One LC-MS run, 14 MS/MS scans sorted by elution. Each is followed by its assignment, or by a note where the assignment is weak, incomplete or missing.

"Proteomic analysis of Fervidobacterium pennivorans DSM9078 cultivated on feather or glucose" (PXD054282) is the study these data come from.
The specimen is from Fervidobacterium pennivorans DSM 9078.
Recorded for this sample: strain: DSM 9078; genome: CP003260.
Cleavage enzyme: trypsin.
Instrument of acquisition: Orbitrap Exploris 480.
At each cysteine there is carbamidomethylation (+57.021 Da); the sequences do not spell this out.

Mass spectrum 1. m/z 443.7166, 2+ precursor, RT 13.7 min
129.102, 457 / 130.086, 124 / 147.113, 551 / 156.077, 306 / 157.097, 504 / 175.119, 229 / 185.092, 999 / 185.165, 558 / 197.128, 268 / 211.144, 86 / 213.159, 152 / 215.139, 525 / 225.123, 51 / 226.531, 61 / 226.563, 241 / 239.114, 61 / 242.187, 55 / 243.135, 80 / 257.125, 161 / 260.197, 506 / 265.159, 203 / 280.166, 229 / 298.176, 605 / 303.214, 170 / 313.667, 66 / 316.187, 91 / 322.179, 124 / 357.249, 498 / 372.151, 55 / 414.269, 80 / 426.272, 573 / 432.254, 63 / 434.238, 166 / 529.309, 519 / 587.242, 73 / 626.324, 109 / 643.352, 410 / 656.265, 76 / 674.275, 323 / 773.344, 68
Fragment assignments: {"156.077": "y1 +H", "257.125": "y2 +T", "372.151": "y3 +D", "587.242": "y6 +GGT", "674.275": "y7 +S", "773.344": "y8 +V", "213.159": "b2 +IV", "239.114": "y2-18", "656.265": "y7-18", "185.165": "a2"}
Suggested sequence: IVSGGTDTH, confident, 99%
Observed mass: 885.419 Da | Cleavage: one end was not made by the enzyme

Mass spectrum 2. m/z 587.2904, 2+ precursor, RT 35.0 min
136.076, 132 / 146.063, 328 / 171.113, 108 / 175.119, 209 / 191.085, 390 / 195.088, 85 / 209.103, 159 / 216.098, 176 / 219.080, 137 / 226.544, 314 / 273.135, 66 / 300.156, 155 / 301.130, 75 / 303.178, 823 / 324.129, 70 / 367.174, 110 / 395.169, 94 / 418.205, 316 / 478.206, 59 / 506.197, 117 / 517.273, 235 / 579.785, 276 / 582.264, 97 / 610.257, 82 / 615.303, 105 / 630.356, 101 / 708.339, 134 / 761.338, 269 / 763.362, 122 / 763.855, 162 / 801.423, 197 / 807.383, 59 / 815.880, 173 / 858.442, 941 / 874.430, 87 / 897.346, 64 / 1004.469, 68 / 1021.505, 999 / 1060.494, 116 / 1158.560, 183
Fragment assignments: {"175.119": "y1 +R", "761.338": "y7", "874.430": "y8 +I", "1060.494": "y10 +GE", "171.113": "b2 +IG", "300.156": "b3 +E"}
Suggested sequence: IGEIGGEDEVR, fairly confident, 85%
Observed mass: 1172.566 Da | Cleavage: one end was not made by the enzyme

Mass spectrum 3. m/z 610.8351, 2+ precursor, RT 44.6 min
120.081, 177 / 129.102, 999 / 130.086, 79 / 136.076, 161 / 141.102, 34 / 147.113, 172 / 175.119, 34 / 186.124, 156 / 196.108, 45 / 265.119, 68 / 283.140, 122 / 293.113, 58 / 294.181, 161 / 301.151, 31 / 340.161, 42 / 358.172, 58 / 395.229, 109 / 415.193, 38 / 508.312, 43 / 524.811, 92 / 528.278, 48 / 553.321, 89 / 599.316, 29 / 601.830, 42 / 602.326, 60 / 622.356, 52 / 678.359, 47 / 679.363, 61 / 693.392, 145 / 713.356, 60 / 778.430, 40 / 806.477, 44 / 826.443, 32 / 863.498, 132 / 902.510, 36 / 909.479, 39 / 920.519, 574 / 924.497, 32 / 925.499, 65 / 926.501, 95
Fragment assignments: {"147.113": "y1 +K", "294.181": "y2 +F", "395.229": "y3 +T", "508.312": "y4 +L", "622.356": "y5 +N", "693.392": "y6 +A", "806.477": "y7 +I", "863.498": "y8 +G", "920.519": "y9 +G", "524.811": "y10(2+) +K", "553.321": "y11(2+) +G", "301.151": "b3 +DGK", "358.172": "b4 +G", "415.193": "b5 +G", "528.278": "b6 +I", "599.316": "b7 +A", "713.356": "b8 +N", "826.443": "b9 +L", "129.102": "y1-18", "130.086": "y1-17", "902.510": "y9-18", "283.140": "b3-18", "340.161": "b4-18", "909.479": "b10-18", "601.830": "precursor-18(2+)", "602.326": "precursor-17(2+)", "186.124": "int. GK", "120.081": "Imm-F"}
Suggested sequence: DGKGGIANLTFK, confident, 99%
Observed mass: 1219.656 Da | Cleavage: one end was not made by the enzyme

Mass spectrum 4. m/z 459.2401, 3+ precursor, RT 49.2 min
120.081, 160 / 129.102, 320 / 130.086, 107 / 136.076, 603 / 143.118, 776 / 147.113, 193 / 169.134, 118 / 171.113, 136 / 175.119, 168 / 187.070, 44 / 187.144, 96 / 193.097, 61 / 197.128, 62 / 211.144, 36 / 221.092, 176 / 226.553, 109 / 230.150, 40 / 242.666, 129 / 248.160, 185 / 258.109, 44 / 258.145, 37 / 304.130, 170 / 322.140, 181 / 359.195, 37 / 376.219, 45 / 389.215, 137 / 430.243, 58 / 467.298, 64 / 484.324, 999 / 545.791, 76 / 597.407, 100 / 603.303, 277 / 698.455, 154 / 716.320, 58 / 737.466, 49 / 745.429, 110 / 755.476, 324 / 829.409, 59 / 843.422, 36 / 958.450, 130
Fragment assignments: {"147.113": "y1 +K", "248.160": "y2 +T", "545.791": "y9(2+)", "603.303": "y10(2+) +D", "171.113": "b2 +GL", "129.102": "y1-18", "130.086": "y1-17", "230.150": "y2-18", "359.195": "y3-18", "143.118": "a2", "258.145": "a3"}
Suggested sequence: GLDDRLSELETK, fairly confident, 90%
Observed mass: 1374.698 Da | Cleavage: one end was not made by the enzyme

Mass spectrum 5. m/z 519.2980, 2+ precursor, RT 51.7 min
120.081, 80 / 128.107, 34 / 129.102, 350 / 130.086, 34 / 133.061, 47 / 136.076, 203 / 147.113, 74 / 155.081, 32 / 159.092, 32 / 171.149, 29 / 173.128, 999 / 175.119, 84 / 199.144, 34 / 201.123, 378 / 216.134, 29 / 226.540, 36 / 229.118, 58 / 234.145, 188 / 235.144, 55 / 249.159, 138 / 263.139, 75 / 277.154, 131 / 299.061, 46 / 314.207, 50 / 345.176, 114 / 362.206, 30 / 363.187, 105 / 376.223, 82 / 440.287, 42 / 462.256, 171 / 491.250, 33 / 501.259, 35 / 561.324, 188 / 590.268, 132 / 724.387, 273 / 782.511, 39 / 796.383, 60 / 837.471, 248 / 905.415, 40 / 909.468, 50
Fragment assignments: {"147.113": "y1 +K", "234.145": "y2 +S", "363.187": "y3 +E", "462.256": "y4 +V", "561.324": "y5 +V", "724.387": "y6 +Y", "837.471": "y7 +I", "201.123": "b2 +SI", "314.207": "b3 +I", "129.102": "y1-18", "130.086": "y1-17", "216.134": "y2-18", "345.176": "y3-18", "173.128": "a2", "171.149": "int. VV-28", "199.144": "int. VV", "229.118": "int. VE", "235.144": "int. YV-28", "249.159": "int. IY-28", "263.139": "int. YV", "277.154": "int. IY", "362.206": "int. YVV", "376.223": "int. IYV", "491.250": "int. YVVE", "136.076": "Imm-Y"}
Suggested sequence: SIIYVVESK, confident, 99%
Observed mass: 1036.581 Da | Cleavage: one end was not made by the enzyme

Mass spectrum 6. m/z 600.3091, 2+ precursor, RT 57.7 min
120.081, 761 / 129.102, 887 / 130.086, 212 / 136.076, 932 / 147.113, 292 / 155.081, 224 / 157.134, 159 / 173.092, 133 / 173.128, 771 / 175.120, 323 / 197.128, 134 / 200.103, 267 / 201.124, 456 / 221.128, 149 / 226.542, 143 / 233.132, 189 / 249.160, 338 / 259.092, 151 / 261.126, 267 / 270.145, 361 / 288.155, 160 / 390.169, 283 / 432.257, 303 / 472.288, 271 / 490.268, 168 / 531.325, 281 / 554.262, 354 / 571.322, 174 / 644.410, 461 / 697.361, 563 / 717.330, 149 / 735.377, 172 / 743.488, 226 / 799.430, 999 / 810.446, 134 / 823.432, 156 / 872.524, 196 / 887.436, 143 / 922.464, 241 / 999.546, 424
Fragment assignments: {"147.113": "y1 +K", "554.262": "y4 +PM(+15.99)Y", "717.330": "y5 +Y", "887.436": "y7 +AV", "200.103": "b3 +AGA", "129.102": "y1-18", "130.086": "y1-17", "490.268": "y4-64", "823.432": "y7-64", "136.076": "Imm-Y"}
Suggested sequence: AGAIAVYPM(+15.99)YK, leaning, 75%
Observed mass: 1198.604 Da

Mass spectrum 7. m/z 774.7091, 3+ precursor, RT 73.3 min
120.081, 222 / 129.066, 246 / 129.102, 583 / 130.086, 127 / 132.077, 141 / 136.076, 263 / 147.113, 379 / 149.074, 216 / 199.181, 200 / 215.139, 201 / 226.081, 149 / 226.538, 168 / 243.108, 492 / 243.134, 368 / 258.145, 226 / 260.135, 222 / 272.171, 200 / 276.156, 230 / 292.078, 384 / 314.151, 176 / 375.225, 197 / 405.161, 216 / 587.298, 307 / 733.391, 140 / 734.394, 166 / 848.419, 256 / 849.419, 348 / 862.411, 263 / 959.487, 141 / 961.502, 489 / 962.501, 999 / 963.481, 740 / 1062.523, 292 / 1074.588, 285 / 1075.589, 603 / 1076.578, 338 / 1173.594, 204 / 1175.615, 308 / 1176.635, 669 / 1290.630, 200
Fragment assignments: {"272.171": "y2 +PR", "862.411": "y7", "1062.523": "y9 +VT", "1175.615": "y10 +I", "1290.630": "y11 +D", "959.487": "y17(2+)", "292.078": "b2 +MC", "405.161": "b3 +L"}
Suggested sequence: MCLVEVDGKDIVTSCTLQ(+0.98)PR, fairly confident, 85%
Observed mass: 2321.105 Da

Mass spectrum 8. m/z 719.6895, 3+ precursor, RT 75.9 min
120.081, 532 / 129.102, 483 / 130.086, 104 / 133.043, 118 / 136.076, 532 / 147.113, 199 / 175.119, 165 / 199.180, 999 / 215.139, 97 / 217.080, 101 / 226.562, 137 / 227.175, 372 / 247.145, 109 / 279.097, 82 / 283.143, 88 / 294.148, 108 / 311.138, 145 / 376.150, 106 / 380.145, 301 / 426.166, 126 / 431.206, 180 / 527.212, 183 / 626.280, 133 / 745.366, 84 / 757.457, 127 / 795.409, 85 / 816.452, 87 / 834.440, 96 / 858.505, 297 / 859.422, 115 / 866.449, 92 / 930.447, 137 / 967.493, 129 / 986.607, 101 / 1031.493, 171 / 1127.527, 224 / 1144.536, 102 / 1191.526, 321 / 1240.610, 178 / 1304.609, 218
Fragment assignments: {"147.113": "y1 +K", "294.148": "y2 +M(+15.99)", "431.206": "y3 +H", "745.366": "y6 +SNI", "930.447": "y8 +AN", "1031.493": "y9 +T", "1191.526": "y10 +C", "1304.609": "y11 +I", "227.175": "b2 +LL", "129.102": "y1-18", "130.086": "y1-17", "795.409": "y7-64", "866.449": "y8-64", "967.493": "y9-64", "1127.527": "y10-64", "1240.610": "y11-64", "834.440": "b7-18", "199.180": "a2", "215.139": "int. LT", "247.145": "int. FV", "279.097": "int. DY", "283.143": "int. YF-28", "311.138": "int. YF", "380.145": "int. TDY", "426.166": "int. DYF", "527.212": "int. TDYF", "120.081": "Imm-F", "133.043": "Imm-C(cam)", "136.076": "Imm-Y"}
Suggested sequence: LLTDYFVICTANSNIHM(+15.99)K isolated at M+1, confident, 98%
Observed mass: 2156.047 Da (M+1 peak)

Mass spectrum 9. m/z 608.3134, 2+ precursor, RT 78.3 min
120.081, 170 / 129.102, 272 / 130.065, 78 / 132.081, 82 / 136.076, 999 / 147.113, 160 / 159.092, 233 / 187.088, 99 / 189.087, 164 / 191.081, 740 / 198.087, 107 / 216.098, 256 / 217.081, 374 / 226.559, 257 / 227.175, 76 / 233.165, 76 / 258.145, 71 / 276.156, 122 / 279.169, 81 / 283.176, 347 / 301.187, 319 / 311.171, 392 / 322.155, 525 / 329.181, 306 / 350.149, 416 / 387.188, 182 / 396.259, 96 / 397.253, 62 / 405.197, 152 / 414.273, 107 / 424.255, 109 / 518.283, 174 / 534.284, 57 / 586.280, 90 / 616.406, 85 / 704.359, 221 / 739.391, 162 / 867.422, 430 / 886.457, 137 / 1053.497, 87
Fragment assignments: {"147.113": "y1 +K", "301.187": "y3 +PG", "739.391": "y7", "886.457": "y8 +F", "217.081": "b2 +SE", "129.102": "y1-18", "283.176": "y3-18", "189.087": "a2", "120.081": "Imm-F"}
Suggested sequence: SELFGMIHPGK, confident, 98%
Observed mass: 1214.612 Da | Cleavage: one end was not made by the enzyme

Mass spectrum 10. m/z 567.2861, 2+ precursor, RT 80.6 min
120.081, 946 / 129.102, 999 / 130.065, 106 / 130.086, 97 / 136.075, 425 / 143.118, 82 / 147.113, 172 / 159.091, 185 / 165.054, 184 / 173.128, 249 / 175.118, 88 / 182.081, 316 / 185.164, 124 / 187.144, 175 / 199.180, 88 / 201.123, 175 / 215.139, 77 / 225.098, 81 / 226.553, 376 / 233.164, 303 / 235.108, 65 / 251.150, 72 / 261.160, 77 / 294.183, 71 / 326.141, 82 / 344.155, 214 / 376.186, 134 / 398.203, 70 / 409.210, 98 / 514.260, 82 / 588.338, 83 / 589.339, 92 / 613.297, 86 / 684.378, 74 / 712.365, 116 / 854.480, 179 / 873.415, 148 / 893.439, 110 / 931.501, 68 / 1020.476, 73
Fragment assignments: {"344.155": "y3 +HST", "514.260": "y5 +GI", "873.415": "y8 +DLM", "1020.476": "y9 +F", "261.160": "b2 +IF", "376.186": "b3 +D", "326.141": "y3-18", "233.164": "a2", "120.081": "Imm-F"}
Suggested sequence: IFDLMGIHST, fairly confident, 85%
Observed mass: 1132.558 Da | Cleavage: one end was not made by the enzyme

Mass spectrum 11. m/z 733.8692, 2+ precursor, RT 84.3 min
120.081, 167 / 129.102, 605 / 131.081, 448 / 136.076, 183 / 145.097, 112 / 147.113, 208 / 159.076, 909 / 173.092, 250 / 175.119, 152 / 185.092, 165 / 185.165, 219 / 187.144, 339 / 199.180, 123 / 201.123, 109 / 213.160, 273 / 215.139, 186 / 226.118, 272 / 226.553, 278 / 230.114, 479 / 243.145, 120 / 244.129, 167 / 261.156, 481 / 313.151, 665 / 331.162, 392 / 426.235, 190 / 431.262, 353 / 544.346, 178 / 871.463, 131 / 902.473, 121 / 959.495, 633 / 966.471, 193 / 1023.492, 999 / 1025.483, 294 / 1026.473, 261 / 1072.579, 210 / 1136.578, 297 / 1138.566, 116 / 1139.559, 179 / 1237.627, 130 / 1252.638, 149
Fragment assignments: {"147.113": "y1 +K", "261.156": "y2 +N", "431.262": "y4 +GI", "544.346": "y5 +L", "966.471": "y8 +GW(+31.99)M(+15.99)", "1023.492": "y9 +G", "1136.578": "y10 +L", "1237.627": "y11 +T", "159.076": "b2 +SA", "230.114": "b3 +A", "331.162": "b4 +T", "129.102": "y1-18", "243.145": "y2-18", "244.129": "y2-17", "902.473": "y8-64", "959.495": "y9-64", "1072.579": "y10-64", "313.151": "b4-18", "426.235": "b5-18", "131.081": "a2", "145.097": "int. AT-28", "173.092": "int. AT", "187.144": "int. TL-28", "215.139": "int. TL"}
Suggested sequence: SAATLGGW(+31.99)M(+15.99)LGINK, fairly confident, 90%
Observed mass: 1465.724 Da

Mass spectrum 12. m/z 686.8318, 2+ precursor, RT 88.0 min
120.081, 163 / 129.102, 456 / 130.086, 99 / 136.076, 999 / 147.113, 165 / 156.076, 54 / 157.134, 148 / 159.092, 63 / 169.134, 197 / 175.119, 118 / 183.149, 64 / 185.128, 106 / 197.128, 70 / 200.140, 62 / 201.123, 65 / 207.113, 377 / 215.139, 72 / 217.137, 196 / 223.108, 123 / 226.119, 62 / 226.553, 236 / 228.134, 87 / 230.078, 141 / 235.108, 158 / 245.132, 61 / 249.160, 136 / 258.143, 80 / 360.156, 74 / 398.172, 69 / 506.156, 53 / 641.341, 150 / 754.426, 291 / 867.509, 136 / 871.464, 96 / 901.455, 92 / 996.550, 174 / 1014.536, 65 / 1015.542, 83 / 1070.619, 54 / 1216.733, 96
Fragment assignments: {"175.119": "y1 +R", "641.341": "y4 +W(+3.99)YL", "754.426": "y5 +I", "867.509": "y6 +I", "996.550": "y7 +E", "230.078": "b3 +DGG", "506.156": "b5 +M(+15.99)E", "136.076": "Imm-Y", "159.092": "Imm-W"}
Suggested sequence: DGGM(+15.99)EIIW(+3.99)YLR, fairly confident, 85%
Observed mass: 1371.649 Da

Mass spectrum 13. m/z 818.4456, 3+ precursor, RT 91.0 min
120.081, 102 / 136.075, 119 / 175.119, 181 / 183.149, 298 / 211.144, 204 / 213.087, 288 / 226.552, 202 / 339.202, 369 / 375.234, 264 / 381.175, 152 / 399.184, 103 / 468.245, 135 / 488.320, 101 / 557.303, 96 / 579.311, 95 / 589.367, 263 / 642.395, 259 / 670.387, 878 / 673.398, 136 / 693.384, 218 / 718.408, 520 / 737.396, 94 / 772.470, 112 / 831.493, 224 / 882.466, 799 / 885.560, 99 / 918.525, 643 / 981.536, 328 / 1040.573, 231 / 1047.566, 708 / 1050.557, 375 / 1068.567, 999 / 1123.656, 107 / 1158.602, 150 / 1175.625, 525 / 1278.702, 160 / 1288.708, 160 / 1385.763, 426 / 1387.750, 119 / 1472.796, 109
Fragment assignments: {"175.119": "y1 +R", "375.234": "y3 +SL", "488.320": "y4 +I", "589.367": "y5 +T", "718.408": "y6 +E", "831.493": "y7 +I", "918.525": "y8 +S", "1047.566": "y9 +E", "1175.625": "y10 +Q", "1288.708": "y11 +L", "1385.763": "y12 +P", "693.384": "y12(2+)", "1472.796": "y13 +S", "557.303": "b5", "670.387": "b6 +I", "882.466": "b8 +PD", "981.536": "b9 +V", "1068.567": "b10 +S", "1278.702": "b12 +PL", "1158.602": "y10-17", "579.311": "y10-18(2+)", "1050.557": "b10-18", "642.395": "a6", "1040.573": "a10", "183.149": "int. IP-28", "211.144": "int. IP", "213.087": "int. PD", "339.202": "int. PLQ", "399.184": "int. PDVS", "468.245": "int. PLQE"}
Suggested sequence: RIEASIPDVSPLQESIETISLR, confident, 99%
Observed mass: 2452.315 Da | Cleavage: one end was not made by the enzyme

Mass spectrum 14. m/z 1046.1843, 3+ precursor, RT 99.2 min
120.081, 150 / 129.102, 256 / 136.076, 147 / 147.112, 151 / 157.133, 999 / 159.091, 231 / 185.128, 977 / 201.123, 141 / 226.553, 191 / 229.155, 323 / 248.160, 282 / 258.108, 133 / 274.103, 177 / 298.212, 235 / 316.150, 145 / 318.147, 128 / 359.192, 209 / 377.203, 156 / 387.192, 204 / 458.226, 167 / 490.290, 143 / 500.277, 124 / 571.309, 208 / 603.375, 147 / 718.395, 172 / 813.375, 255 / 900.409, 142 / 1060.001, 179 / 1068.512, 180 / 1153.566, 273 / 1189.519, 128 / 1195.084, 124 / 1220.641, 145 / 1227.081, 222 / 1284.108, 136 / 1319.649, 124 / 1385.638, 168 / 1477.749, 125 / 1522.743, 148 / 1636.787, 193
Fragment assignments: {"147.112": "y1 +K", "248.160": "y2 +T", "377.203": "y3 +E", "490.290": "y4 +L", "603.375": "y5 +L", "718.395": "y6 +D", "1522.743": "y13", "1636.787": "y14 +N", "1068.512": "y18(2+)", "1153.566": "y20(2+) +GI", "1227.081": "y21(2+) +M(+15.99)", "185.128": "b2 +AI", "298.212": "b3 +L", "500.277": "b5 +SD", "571.309": "b6 +A", "129.102": "y1-18", "359.192": "y3-18", "1060.001": "y18-17(2+)", "1195.084": "y21-64(2+)", "157.133": "a2", "201.123": "int. LS", "258.108": "int. QE", "274.103": "int. SDA", "316.150": "int. LSD", "318.147": "int. IM(+15.99)G", "458.226": "int. ELNT"}
Suggested sequence: AILSDAIM(+15.99)GIQEELNTSNNEMKDLLETK, confident, 99%
Observed mass: 3135.531 Da | Cleavage: one end was not made by the enzyme